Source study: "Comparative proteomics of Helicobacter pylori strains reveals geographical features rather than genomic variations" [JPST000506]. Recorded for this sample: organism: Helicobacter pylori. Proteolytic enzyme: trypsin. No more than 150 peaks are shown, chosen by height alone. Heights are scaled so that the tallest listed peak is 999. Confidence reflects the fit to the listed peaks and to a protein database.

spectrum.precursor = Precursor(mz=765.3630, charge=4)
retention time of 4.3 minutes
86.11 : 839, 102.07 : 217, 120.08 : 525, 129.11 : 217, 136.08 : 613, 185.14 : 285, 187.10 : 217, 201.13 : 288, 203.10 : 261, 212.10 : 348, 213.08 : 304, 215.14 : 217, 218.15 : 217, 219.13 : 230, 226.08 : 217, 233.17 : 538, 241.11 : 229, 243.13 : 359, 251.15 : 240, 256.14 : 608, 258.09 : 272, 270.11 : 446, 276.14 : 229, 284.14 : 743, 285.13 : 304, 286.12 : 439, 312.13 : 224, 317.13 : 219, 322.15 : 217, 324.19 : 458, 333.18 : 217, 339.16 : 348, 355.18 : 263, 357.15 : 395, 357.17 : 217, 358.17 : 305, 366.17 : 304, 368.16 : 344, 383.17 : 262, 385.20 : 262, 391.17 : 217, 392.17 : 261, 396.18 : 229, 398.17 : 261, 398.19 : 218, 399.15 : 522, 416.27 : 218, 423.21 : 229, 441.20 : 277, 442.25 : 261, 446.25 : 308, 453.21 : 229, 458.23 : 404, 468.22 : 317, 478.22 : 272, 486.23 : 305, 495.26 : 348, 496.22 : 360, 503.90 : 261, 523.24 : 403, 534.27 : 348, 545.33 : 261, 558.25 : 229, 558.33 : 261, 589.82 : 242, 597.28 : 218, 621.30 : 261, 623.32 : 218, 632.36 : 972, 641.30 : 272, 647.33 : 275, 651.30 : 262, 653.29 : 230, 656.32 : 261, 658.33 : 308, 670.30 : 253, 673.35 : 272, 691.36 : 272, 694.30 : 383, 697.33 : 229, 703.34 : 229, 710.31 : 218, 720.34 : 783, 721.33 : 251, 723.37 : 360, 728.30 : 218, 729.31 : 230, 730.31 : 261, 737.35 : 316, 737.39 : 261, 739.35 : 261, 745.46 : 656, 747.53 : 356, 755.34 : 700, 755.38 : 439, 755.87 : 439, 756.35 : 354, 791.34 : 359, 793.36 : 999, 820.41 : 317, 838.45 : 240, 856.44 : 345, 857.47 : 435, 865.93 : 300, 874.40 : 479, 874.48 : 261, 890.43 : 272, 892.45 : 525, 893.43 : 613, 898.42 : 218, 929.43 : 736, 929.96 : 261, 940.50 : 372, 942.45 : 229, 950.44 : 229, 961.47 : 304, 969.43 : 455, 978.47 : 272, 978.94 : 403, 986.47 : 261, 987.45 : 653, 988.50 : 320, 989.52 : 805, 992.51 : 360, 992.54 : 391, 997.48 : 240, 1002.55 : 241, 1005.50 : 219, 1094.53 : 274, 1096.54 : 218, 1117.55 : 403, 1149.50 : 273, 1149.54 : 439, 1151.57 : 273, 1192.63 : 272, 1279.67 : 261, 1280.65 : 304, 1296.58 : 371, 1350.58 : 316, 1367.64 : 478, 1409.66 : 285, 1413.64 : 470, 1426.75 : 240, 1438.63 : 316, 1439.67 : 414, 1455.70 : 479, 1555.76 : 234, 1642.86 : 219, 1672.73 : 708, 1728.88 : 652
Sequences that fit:
* [+57.0215]-GGNAIWHVPC[+57.0215]FAAFPSATENELSVLDAK (0.40)
Observed mass: 3057.423 Da
Explained peaks: 793.36 b7 | 632.36 y6 | 745.46 y7 | 120.08 F immonium | 892.45 b8 | 1455.70 y14-H2O | 1367.64 b12 | 286.12 b3 | 1149.54 b10 | 857.47 y8-NH3 | 1117.55 y10 | 357.15 b4 | 694.30 internal PC[+57.0215]FAAF | 1296.58 b11 | 495.26 b9^2+ | 201.13 y2-NH3 | 656.32 b6 | 545.33 y5 | 737.39 y14^2+ | 874.48 y8 | 453.21 b5-NH3 | 423.21 internal WHV | 218.15 y2 | 333.18 y3